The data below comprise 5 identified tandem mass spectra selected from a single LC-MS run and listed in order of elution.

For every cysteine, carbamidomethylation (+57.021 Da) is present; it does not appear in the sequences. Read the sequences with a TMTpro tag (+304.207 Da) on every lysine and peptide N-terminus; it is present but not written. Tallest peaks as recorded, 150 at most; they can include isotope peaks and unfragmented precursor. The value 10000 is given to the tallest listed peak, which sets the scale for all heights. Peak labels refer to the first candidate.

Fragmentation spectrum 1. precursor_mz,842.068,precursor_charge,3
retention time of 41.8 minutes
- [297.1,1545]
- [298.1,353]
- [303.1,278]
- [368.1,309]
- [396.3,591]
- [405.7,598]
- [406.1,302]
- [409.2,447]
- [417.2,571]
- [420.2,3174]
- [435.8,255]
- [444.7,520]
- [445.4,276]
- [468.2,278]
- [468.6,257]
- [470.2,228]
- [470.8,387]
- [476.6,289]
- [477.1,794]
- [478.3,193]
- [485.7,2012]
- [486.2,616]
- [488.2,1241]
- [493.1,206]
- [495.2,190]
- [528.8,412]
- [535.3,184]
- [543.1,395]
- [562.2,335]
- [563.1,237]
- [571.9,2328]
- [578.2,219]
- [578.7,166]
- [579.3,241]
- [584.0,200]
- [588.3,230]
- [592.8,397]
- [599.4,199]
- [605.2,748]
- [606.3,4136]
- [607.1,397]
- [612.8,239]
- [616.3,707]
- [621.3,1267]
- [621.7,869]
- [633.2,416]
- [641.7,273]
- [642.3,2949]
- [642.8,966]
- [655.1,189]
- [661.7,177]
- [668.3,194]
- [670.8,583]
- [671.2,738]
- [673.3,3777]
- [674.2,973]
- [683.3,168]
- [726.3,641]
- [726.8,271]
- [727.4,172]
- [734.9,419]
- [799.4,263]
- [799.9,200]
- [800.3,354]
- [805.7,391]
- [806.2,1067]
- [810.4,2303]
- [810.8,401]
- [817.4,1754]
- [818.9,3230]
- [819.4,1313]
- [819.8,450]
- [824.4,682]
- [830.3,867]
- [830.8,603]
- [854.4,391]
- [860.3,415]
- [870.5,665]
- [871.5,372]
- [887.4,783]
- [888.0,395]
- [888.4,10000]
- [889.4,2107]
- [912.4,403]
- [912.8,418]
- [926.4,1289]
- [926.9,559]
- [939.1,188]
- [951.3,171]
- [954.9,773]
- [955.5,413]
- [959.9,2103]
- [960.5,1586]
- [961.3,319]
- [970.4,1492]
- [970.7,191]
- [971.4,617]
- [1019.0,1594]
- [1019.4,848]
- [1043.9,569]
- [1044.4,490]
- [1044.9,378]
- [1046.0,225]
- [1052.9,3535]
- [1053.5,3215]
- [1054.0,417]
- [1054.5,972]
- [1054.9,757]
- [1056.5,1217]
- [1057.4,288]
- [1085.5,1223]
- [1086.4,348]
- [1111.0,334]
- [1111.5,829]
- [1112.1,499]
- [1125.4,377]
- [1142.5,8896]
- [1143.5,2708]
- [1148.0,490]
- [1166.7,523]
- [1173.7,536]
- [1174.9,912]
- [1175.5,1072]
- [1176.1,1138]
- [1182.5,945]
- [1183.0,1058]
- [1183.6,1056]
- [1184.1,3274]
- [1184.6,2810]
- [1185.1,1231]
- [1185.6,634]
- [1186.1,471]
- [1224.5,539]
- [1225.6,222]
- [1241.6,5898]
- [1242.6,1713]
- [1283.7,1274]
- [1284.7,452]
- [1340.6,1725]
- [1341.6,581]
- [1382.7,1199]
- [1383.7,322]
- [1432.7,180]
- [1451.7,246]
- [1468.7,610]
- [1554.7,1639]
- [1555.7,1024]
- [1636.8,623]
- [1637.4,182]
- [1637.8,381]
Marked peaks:
m/z 417.2: y_3 +NQR
m/z 488.2: y_4 +A
m/z 616.3: y_5 +Q
m/z 673.3: y_6 +G
m/z 810.4: y_7 +H
m/z 970.4: y_8 +C
m/z 485.7: y_8^2
m/z 1085.5: y_9 +D
m/z 1142.5: y_10 +G
m/z 571.9: y_10^2
m/z 1241.6: y_11 +V
m/z 621.3: y_11^2
m/z 1340.6: y_12 +V
m/z 670.8: y_12^2
m/z 1468.7: y_13 +Q
m/z 734.9: y_13^2
m/z 1636.8: y_15 +PA
m/z 818.9: y_15^2
m/z 854.4: y_16^2 +A
m/z 959.9: y_18^2 +PN
m/z 1052.9: y_20^2 +GE
m/z 420.2: b_1 +N(+0.98)
m/z 606.3: b_3 +GE
m/z 817.4: b_5 +PN
m/z 888.4: b_6 +A
m/z 1056.5: b_8 +PA
m/z 1184.6: b_9 +Q
m/z 1283.7: b_10 +V
m/z 642.3: b_10^2
m/z 1382.7: b_11 +V
m/z 1554.7: b_13 +GD
m/z 926.4: b_15^2 +CH
m/z 954.9: b_16^2 +G
m/z 1019.0: b_17^2 +Q
m/z 1111.5: b_19^2 +AN
m/z 1175.5: b_20^2 +Q
m/z 588.3: b_3-18
m/z 799.4: b_5-18
m/z 870.5: b_6-18
m/z 607.1: b_3 isotope
m/z 674.2: y_6 isotope
m/z 889.4: b_6 isotope
m/z 1057.4: b_8 isotope
m/z 1086.4: y_9 isotope
m/z 1143.5: y_10 isotope
m/z 1242.6: y_11 isotope
m/z 1284.7: b_10 isotope
m/z 1341.6: y_12 isotope
m/z 1383.7: b_11 isotope
m/z 1555.7: b_13 isotope
First choice: N(+0.98)GEPNAPAQVVGDCHGQANQR
Match probability: 0.98
Alternative assignments: none close
Calculated mass: 2523.1845 Da; Cleavages seen: 17 of 20

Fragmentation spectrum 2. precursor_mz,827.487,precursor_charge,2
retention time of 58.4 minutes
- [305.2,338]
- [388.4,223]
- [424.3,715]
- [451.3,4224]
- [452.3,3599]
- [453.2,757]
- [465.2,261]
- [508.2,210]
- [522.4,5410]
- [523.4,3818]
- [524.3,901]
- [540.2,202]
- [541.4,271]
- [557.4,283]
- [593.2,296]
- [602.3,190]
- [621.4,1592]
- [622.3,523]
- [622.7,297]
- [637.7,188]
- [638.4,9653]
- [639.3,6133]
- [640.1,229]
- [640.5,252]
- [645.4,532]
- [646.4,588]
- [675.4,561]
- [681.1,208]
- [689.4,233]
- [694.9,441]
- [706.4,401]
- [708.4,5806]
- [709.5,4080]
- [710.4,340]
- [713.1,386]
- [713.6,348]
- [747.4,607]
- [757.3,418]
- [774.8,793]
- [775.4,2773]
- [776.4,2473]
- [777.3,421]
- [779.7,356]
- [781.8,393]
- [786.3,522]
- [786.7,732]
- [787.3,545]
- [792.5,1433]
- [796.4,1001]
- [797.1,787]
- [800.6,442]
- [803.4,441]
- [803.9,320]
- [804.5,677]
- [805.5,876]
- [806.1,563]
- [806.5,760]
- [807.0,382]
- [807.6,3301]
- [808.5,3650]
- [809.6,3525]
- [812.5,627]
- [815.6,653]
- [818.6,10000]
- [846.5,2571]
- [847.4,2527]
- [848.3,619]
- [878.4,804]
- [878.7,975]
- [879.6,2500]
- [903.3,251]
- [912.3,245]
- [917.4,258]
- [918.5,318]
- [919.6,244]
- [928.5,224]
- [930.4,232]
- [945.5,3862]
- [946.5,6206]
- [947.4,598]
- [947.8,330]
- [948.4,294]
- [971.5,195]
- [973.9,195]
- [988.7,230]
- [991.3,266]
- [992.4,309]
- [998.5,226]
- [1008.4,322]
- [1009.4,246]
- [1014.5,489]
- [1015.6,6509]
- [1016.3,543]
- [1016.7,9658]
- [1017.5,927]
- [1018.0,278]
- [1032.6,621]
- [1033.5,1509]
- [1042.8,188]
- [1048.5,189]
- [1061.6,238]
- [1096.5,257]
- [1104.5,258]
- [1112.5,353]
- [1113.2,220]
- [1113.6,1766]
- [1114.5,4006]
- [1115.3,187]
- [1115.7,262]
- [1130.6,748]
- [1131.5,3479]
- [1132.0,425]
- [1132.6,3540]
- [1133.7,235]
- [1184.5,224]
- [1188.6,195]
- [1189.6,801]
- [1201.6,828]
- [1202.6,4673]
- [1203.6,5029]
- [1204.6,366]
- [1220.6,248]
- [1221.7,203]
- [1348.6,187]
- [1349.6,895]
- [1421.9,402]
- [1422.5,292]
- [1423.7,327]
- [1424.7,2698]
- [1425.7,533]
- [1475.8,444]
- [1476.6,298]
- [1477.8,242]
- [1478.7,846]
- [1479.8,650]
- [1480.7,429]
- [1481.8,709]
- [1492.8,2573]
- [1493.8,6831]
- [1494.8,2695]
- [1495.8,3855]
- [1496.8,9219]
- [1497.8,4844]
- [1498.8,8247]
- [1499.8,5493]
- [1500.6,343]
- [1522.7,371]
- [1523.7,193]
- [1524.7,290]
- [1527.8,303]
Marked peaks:
m/z 451.3: y_1 +K
m/z 522.4: y_2 +A
m/z 621.4: y_3 +V
m/z 708.4: y_4 +S
m/z 807.6: y_5 +V
m/z 878.7: y_6 +A
m/z 1015.6: y_7 +H
m/z 1130.6: y_8 +D
m/z 1201.6: y_9 +A
m/z 638.4: b_3 +FAD
m/z 775.4: b_4 +H
m/z 846.5: b_5 +A
m/z 945.5: b_6 +V
m/z 1032.6: b_7 +S
m/z 1131.5: b_8 +V
m/z 1202.6: b_9 +A
m/z 757.3: b_4-18
m/z 1014.5: b_7-18
m/z 424.3: a_1
m/z 747.4: a_4
m/z 1113.6: b_8-18 or y_8-17
m/z 622.3: y_3 isotope
First choice: FADHAVSVAK picked at isotope +1
Match probability: 0.99
Alternative assignments: none close
Calculated mass: 1651.9543 Da; Cleavages seen: 9 of 9

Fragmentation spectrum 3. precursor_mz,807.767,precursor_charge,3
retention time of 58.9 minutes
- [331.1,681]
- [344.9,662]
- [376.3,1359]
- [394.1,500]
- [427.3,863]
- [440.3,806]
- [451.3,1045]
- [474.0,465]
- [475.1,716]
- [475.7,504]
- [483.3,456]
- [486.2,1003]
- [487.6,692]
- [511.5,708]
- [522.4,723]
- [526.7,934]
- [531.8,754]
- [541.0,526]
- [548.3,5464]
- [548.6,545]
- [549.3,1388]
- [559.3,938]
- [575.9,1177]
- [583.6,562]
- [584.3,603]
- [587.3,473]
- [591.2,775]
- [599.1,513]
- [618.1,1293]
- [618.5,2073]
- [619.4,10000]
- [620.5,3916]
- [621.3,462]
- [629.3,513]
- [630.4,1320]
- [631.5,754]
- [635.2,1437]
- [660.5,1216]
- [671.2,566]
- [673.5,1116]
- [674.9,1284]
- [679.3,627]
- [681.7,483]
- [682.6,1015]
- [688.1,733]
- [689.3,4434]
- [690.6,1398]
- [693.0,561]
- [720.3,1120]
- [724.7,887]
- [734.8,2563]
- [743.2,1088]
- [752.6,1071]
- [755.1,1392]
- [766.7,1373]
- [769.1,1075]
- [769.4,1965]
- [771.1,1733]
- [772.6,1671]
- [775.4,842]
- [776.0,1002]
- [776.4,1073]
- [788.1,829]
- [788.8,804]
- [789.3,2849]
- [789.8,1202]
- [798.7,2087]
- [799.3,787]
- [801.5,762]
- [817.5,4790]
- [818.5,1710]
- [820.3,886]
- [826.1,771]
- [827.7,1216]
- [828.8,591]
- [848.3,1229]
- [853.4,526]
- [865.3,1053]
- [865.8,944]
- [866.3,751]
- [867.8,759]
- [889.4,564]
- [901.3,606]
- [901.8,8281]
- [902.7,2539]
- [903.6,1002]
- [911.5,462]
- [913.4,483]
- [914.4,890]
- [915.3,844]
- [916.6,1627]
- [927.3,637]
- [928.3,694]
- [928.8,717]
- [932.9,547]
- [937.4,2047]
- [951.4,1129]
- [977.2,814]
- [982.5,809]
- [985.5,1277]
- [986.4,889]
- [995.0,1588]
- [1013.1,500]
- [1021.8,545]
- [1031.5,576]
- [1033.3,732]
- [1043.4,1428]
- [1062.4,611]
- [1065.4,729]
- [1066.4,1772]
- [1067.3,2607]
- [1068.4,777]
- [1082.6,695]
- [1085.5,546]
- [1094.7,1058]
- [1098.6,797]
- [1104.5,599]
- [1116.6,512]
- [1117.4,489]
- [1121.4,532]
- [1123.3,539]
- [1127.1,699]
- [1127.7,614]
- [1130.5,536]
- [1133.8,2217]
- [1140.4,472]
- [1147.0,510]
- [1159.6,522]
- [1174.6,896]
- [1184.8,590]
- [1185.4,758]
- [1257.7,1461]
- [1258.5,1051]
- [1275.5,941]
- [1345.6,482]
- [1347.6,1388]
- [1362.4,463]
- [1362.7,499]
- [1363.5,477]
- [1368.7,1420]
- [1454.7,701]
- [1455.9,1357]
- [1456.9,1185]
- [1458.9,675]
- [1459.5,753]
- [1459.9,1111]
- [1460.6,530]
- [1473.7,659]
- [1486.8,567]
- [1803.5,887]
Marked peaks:
m/z 451.3: y_1 +K
m/z 522.4: y_2 +A
m/z 619.4: y_3 +P
m/z 376.3: b_1 +A
m/z 618.5: b_3 +EI
m/z 817.5: b_6 +AGA
m/z 914.4: b_7 +P
m/z 1043.4: b_8 +E
m/z 1257.7: b_10 +DV
m/z 985.5: b_17^2
m/z 689.3: b_4 or y_10^2
m/z 901.8: y_15^2 or b_15^2
m/z 620.5: y_3 isotope
m/z 818.5: b_6 isotope
m/z 1258.5: b_10 isotope
First choice: AEIAGAPEDVSQEEAPAK picked at isotope +1
Match probability: 0.98
Alternative assignments: none close
Calculated mass: 2419.2728 Da; Cleavages seen: 9 of 17

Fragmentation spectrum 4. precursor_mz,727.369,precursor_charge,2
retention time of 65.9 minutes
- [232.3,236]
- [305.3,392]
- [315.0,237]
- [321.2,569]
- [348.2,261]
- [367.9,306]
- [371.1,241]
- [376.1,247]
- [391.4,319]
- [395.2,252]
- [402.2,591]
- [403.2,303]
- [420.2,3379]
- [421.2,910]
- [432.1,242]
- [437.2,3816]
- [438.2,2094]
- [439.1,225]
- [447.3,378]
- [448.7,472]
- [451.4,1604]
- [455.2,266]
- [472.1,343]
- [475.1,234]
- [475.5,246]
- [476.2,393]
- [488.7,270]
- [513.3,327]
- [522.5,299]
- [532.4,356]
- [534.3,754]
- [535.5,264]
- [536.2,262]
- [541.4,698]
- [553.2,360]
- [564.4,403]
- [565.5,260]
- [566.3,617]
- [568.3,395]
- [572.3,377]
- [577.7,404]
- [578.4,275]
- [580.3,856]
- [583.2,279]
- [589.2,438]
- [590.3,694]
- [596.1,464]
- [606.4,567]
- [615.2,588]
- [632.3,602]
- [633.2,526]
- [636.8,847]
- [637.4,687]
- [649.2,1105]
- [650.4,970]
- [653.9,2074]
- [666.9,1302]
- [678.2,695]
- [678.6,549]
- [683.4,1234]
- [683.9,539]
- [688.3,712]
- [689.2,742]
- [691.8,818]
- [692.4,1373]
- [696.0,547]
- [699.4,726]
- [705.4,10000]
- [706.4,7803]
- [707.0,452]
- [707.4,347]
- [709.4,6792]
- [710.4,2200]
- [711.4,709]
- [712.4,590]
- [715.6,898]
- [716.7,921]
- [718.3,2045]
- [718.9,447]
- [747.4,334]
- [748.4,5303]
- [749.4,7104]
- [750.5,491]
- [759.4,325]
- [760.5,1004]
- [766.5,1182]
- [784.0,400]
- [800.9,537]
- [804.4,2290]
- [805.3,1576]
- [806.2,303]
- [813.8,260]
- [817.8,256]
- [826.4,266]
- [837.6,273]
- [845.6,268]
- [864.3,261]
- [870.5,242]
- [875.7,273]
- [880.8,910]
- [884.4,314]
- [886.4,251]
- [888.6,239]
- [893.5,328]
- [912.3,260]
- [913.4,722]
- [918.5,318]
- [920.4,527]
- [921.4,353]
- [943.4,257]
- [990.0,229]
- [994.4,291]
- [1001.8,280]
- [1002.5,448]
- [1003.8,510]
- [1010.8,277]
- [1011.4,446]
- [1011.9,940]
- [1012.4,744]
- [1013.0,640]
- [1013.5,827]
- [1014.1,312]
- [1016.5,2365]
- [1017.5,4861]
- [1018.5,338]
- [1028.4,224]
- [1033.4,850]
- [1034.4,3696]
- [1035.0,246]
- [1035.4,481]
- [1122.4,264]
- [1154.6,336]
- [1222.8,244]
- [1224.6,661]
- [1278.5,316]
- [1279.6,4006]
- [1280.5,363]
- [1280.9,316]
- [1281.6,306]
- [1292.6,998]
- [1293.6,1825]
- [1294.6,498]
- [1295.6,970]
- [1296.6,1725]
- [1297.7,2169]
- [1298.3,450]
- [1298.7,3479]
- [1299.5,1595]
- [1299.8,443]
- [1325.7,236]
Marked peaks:
m/z 437.2: y_3 +FDR
m/z 649.2: y_5 +PD
m/z 748.4: y_6 +V
m/z 920.4: y_8 +GD
m/z 1033.4: y_9 +I
m/z 420.2: b_1 +D
m/z 590.3: b_3 +IG
m/z 705.4: b_4 +D
m/z 804.4: b_5 +V
m/z 1016.5: b_7 +PD
m/z 1278.5: b_9 +FD
m/z 632.3: y_5-17
m/z 572.3: b_3-18
m/z 421.2: b_1 isotope
m/z 921.4: y_8 isotope
First choice: DIGDVPDFDR picked at isotope +1
Match probability: 0.98
Alternative assignments: none close
Calculated mass: 1451.7217 Da; Cleavages seen: 7 of 9

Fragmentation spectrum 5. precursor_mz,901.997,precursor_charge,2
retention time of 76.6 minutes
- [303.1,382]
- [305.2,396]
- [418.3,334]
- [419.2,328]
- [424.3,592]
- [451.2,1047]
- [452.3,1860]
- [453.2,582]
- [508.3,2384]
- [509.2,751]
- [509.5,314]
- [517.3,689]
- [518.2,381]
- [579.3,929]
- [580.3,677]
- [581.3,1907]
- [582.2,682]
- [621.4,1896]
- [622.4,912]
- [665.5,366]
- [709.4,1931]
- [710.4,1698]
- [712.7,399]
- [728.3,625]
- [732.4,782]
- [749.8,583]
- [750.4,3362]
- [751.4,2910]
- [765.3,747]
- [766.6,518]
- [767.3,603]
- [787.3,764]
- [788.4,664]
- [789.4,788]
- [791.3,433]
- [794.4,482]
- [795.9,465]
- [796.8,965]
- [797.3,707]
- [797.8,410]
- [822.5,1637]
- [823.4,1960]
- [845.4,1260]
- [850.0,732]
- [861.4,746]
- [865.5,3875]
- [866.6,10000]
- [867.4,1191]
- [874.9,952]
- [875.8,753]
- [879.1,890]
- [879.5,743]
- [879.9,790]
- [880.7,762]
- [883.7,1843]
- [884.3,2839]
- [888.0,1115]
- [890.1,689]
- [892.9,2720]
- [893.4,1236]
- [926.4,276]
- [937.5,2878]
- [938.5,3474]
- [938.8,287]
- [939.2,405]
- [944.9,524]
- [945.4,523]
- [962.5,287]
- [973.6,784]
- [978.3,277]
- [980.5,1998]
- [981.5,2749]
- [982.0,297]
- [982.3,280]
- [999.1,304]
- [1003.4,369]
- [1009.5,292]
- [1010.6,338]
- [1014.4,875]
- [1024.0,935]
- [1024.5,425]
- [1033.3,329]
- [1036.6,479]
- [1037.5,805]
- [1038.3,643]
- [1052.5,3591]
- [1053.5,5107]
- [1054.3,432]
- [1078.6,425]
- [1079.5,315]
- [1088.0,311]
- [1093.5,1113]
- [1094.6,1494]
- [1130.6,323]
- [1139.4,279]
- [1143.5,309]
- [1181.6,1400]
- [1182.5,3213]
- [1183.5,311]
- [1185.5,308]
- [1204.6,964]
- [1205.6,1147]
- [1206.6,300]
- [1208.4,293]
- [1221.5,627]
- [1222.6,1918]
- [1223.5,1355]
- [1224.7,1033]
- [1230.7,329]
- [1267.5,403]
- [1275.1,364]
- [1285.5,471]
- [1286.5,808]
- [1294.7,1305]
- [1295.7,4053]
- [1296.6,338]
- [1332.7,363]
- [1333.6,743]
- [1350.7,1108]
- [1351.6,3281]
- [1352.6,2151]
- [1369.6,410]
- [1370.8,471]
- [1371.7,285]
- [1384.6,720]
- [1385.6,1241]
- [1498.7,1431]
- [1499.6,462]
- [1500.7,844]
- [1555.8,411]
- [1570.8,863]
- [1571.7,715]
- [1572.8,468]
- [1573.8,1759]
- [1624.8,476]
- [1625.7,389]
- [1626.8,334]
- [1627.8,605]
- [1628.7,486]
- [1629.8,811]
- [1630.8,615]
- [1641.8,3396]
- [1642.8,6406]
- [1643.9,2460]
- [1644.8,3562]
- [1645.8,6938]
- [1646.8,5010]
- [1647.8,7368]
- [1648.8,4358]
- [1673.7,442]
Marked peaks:
m/z 451.2: y_1 +K
m/z 508.3: y_2 +G
m/z 621.4: y_3 +L
m/z 750.4: y_4 +E
m/z 865.5: y_5 +D
m/z 980.5: y_6 +D
m/z 1093.5: y_7 +I
m/z 1221.5: y_8 +Q
m/z 1350.7: y_9 +E
m/z 452.3: b_1 +F
m/z 581.3: b_2 +E
m/z 709.4: b_3 +Q
m/z 822.5: b_4 +I
m/z 937.5: b_5 +D
m/z 1052.5: b_6 +D
m/z 1181.6: b_7 +E
m/z 1294.7: b_8 +L
m/z 1351.6: b_9 +G
m/z 732.4: y_4-18
m/z 962.5: y_6-18
m/z 1204.6: y_8-17
m/z 1332.7: y_9-18
m/z 424.3: a_1
m/z 794.4: a_4
m/z 453.2: b_1 isotope
m/z 509.2: y_2 isotope
m/z 582.2: b_2 isotope
m/z 622.4: y_3 isotope
m/z 1352.6: b_9 isotope
First choice: FEQIDDELGK picked at isotope +1
Match probability: 0.99
Alternative assignments: none close
Calculated mass: 1800.9755 Da; Cleavages seen: 9 of 9

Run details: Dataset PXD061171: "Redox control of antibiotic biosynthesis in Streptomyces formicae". The sample originates from Streptomyces formicae. Sample details: material: whole-cell biomass; medium: SFM agar; time: 5 days growth. Digestion of the proteins employed trypsin. Mass spectrometer: Orbitrap Eclipse. Fragmentation method: CID. Fragment masses are of low resolution, good to about 0.5 m/z.